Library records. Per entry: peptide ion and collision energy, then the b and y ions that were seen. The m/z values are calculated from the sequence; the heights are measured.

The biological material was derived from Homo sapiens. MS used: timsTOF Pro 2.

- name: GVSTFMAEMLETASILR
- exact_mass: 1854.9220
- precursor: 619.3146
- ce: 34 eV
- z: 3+
288.203, 69 = y2
401.287, 88 = y3
488.319, 54 = y4
559.356, 75 = y5
623.286, 64 = b6
660.404, 75 = y6
694.323, 100 = b7
789.446, 64 = y7
823.365, 10 = b8
902.531, 71 = y8
954.406, 75 = b9
1033.571, 35 = y9
1162.614, 62 = y10
1233.651, 37 = y11

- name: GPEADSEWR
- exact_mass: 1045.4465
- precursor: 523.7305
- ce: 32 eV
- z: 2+
361.198, 100 = y2
577.273, 63 = y4
692.300, 65 = y5
763.337, 25 = y6
892.380, 46 = y7

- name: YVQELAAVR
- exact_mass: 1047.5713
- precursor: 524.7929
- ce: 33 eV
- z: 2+
345.224, 32 = y3
391.198, 46 = b3
416.262, 43 = y4
520.240, 26 = b4
529.346, 33 = y5
658.388, 100 = y6
786.447, 90 = y7
885.515, 18 = y8

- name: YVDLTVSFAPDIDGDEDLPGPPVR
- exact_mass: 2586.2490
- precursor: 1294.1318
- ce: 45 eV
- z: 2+
491.250, 34 = b4
592.298, 40 = b5
622.367, 100 = y6
691.366, 61 = b6
735.451, 22 = y7
778.398, 8 = b7
925.467, 41 = b8
979.521, 47 = y9
996.504, 23 = b9
1151.569, 31 = y11
1591.760, 10 = y15

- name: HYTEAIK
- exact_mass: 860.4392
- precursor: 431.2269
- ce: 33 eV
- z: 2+
260.197, 4 = y2
301.130, 100 = b2
331.234, 21 = y3
402.177, 15 = b3
460.277, 9 = y4
531.220, 80 = b4
561.324, 26 = y5
602.257, 26 = b5
724.388, 19 = y6

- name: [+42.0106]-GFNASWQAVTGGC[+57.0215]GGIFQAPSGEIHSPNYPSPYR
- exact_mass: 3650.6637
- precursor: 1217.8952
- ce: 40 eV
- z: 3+
609.289, 27 = y10++
1080.511, 51 = y9
1104.511, 100 = b10
1137.551, 39 = y21++
1217.566, 90 = y22++
1218.554, 75 = b12
1565.709, 46 = b30++

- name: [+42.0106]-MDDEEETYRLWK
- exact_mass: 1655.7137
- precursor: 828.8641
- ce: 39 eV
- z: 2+
289.085, 49 = b2
404.112, 55 = b3
533.155, 66 = b4
602.377, 48 = y4
662.197, 30 = b5
765.441, 40 = y5
791.240, 32 = b6
866.488, 31 = y6
892.288, 34 = b7
995.531, 35 = y7
1124.573, 100 = y8
1211.452, 42 = b9
1253.616, 27 = y9
1324.536, 53 = b10
1368.643, 51 = y10
1510.615, 26 = b11

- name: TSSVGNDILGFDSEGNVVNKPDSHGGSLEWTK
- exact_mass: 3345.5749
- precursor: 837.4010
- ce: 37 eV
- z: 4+
375.187, 26 = b4
432.209, 69 = b5
551.270, 69 = y10++
657.310, 49 = y12++
661.279, 89 = b7
774.363, 67 = b8
778.379, 46 = y14++
820.420, 73 = y7
827.913, 47 = y15++
877.447, 78 = y16++
887.447, 47 = b9
934.469, 50 = y17++
962.979, 100 = y18++
1071.016, 32 = y20++
1101.532, 30 = y10
1128.530, 66 = y21++
1202.064, 71 = y22++
1230.575, 64 = y23++
1287.117, 28 = y24++
1313.612, 14 = y12

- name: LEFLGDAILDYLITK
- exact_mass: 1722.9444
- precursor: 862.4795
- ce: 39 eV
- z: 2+
243.134, 49 = b2
248.160, 30 = y2
390.202, 54 = b3
474.329, 25 = y4
503.286, 62 = b4
637.392, 100 = y5
675.335, 42 = b6
746.372, 19 = b7
752.419, 44 = y6
859.456, 57 = b8
865.503, 50 = y7
978.587, 28 = y8
1049.624, 32 = y9
1087.567, 46 = b10
1164.651, 7 = y10
1221.672, 58 = y11
1334.757, 25 = y12
1481.825, 14 = y13

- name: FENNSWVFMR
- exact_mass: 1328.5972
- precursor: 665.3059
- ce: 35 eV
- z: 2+
277.118, 67 = b2
306.159, 52 = y2
453.228, 60 = y3
505.204, 52 = b4
552.296, 79 = y4
592.236, 60 = b5
738.376, 42 = y5
825.408, 100 = y6
939.451, 58 = y7
1053.493, 21 = y8
1182.536, 23 = y9

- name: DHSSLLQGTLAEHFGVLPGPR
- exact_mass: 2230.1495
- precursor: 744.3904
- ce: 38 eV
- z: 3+
253.093, 66 = b2
539.330, 47 = y5
695.420, 31 = y7
725.894, 54 = y14++
781.384, 100 = b7
789.923, 54 = y15++
842.488, 63 = y8
846.465, 56 = y16++
939.453, 46 = b9
946.523, 74 = y18++
980.500, 86 = b19++
990.039, 31 = y19++
1052.537, 77 = b10
1058.568, 18 = y20++
1108.590, 23 = y10